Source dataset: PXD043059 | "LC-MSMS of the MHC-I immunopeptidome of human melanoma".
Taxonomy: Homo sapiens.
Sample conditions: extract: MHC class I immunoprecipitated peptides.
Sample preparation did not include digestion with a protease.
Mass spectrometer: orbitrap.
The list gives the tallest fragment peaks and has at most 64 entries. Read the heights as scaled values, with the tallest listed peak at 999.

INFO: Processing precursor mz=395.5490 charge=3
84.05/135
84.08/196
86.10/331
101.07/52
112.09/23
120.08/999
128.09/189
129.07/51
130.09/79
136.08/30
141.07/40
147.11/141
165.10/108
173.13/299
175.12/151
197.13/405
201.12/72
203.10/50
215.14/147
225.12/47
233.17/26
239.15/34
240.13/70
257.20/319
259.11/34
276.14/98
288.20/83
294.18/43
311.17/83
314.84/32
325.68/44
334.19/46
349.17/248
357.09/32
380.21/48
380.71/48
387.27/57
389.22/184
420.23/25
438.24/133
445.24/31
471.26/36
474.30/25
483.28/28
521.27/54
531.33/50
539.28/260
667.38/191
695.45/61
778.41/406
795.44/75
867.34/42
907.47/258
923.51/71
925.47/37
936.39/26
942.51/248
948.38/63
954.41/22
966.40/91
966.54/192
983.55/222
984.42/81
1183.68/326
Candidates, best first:
  ELFQKTGSFK, almost certain, 99%
Modifications: none
Elemental formula: C55H85N13O16
Intensity explained: 49%
Backbone bonds with an ion: 7 of 9
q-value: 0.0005
Protein: Serine racemase (SRR, Q9GZT4)
Residues: 47-56
Organism: Homo sapiens
Observed mass: 1183.625 Da
Fragment ions: 84.05 (imm(E-18)), 84.08 (imm(K-17)), 86.10 (imm(L/I)), 101.07 (imm(Q)), 120.08 (imm(F)), 130.09 (y1-17), 147.11 (y1), 215.14 (a2), 225.12 (b2-18), 276.14 (FQ internal), 294.18 (y2), 314.84 (y8(3+)), 325.68 (y6-17(2+)), 334.19 (y6(2+)), 389.22 (y7-18(2+)), 420.23 (y4-18), 438.24 (y4), 521.27 (y5-18), 539.28 (y5), 667.38 (y6), 778.41 (y7-17), 795.44 (y7), 925.47 (y8-17), 942.51 (y8)